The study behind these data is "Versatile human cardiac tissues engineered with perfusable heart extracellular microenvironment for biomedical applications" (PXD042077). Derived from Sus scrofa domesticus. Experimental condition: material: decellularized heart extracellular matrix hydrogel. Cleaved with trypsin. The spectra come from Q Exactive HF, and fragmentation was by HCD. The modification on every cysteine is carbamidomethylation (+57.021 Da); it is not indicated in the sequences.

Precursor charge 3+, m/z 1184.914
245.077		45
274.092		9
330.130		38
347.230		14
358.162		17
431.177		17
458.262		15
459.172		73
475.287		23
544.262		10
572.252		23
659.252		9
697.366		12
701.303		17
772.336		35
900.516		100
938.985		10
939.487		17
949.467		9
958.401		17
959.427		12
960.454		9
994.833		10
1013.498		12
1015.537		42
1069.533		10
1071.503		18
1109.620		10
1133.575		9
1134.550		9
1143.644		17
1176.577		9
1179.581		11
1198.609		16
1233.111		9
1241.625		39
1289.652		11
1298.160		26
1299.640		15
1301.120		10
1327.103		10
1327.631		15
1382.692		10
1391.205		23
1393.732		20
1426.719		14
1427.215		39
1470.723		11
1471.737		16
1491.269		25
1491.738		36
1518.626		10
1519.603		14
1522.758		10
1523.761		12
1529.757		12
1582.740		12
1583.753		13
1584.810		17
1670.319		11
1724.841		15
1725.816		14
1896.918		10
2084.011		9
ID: DVDEIEAWISEKLQTASDESYKDPTNIQLSK - confident
Mods: none
Theoretical neutral mass: 3551.7155 Da
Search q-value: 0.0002
Neutral mass: 3551.720 Da
Interpreted peaks: 347.230: y3 +LSK, 475.287: y4 +Q, 900.516: y8, 1015.537: y9 +D, 1143.644: y10 +K, 1393.732: y12 +SY, 697.366: y12++, 1522.758: y13 +E, 1724.841: y15 +SD, 1896.918: y17 +TA, 1069.533: y19++ +LQ, 1133.575: y20++ +K, 1241.625: y22++ +SE, 1298.160: y23++ +I, 1391.205: y24++ +W, 1426.719: y25++ +A, 1491.269: y26++ +E, 330.130: b3 +DVD, 459.172: b4 +E, 572.252: b5 +I, 701.303: b6 +E, 772.336: b7 +A, 958.401: b8 +W, 1071.503: b9 +I, 1327.103: b23++, 458.262: y4-NH3, 1289.652: y11-NH3, 1233.111: y22-NH3++, 1382.692: y24-NH3++, 949.467: b17-H2O++, 431.177: a4, 544.262: a5, 245.077: int(DE), 358.162: int(DEI), 1427.215: y25++ isotope, 1523.761: y13 isotope